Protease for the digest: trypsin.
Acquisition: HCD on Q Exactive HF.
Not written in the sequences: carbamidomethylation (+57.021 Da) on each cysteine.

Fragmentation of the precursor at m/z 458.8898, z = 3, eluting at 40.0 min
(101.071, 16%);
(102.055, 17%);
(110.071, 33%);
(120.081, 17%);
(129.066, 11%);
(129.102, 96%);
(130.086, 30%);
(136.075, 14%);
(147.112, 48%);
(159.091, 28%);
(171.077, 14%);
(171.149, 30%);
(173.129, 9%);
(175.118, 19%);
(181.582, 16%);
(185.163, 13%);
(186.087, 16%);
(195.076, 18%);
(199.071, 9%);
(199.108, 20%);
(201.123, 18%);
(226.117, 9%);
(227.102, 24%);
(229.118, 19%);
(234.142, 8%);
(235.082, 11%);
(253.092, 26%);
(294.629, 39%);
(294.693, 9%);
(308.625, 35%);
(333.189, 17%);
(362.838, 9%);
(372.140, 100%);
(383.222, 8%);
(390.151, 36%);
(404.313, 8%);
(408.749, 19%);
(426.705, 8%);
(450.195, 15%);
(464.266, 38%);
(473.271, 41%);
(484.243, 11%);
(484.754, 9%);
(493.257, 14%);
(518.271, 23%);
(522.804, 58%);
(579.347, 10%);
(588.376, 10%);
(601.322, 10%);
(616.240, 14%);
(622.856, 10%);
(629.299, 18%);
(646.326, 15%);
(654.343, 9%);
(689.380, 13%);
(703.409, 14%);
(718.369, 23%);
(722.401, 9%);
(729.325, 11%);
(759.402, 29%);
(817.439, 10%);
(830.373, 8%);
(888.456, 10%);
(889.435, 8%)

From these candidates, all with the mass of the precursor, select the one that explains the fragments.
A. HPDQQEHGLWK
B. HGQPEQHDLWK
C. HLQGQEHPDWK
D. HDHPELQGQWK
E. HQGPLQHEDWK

Option D, HDHPELQGQWK. Tally of matched b and y ions: 2 for A, 2 for B, 2 for C, 12 for D and 2 for E.

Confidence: 99%
Fragment annotation: y1 = 147.11 | y2 = 333.19 | y4 = 518.27 | y5 = 646.33 | y6 = 759.40 | y7 = 888.46 | y8^2+ = 493.26 | b2 = 253.09 | b3 = 390.15 | b5 = 616.24 | b5^2+ = 308.63 | b6 = 729.33 | y1-18 = 129.10 | y1-17 = 130.09 | y5-17 = 629.30 | y8-18^2+ = 484.24 | b2-18 = 235.08 | b3-18 = 372.14 | immonium Q = 101.07 | immonium E = 102.06 | immonium H = 110.07 | immonium W = 159.09